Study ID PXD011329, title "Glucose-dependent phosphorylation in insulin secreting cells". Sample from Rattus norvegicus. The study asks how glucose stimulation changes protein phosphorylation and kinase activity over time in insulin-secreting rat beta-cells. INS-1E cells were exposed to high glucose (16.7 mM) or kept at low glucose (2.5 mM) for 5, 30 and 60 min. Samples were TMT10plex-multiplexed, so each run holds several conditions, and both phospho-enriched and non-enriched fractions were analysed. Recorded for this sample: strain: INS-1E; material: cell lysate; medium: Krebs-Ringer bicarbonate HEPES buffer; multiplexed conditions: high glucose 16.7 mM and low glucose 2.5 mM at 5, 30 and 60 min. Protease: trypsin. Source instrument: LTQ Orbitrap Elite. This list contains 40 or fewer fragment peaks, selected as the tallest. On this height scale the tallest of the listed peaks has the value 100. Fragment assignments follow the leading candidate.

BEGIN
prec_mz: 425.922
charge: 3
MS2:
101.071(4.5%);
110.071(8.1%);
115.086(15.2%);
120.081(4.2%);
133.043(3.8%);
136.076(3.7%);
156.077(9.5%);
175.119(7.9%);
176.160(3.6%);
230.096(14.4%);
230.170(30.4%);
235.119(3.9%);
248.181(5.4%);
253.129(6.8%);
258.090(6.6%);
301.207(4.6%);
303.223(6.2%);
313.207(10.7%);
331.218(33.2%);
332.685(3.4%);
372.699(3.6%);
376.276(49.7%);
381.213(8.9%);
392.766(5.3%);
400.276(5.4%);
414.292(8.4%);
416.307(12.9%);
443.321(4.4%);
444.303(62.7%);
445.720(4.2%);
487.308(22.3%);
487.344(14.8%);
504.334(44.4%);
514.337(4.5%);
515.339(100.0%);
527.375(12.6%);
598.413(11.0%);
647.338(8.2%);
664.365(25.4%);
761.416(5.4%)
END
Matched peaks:
376.276: y1
504.334: y2
664.365: y3
332.685: y3 2+
761.416: y4
381.213: y4 2+
331.218: b1
444.303: b2
515.339: b3
487.308: y2-NH3
647.338: y3-NH3
372.699: y4-NH3 2+
303.223: a1
416.307: a2
487.344: a3
230.096: internal PC[Carbamidomethyl]-CO
258.090: internal PC[Carbamidomethyl]
101.071: imm. Q
133.043: imm. C(cam)
230.170: whole tag
Possible identities:
#1 [TMT6plex]-TIAPC[Carbamidomethyl]QK[TMT6plex] (prob. 99%)
Mods: a TMT 6/10/11-plex tag on the N-terminus, carbamidomethylation on C5 and a TMT 6/10/11-plex tag on K7
Matched intensity: 77%
Backbone bonds with an ion: 6 of 6
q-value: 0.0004
Residues the ladder does not order: none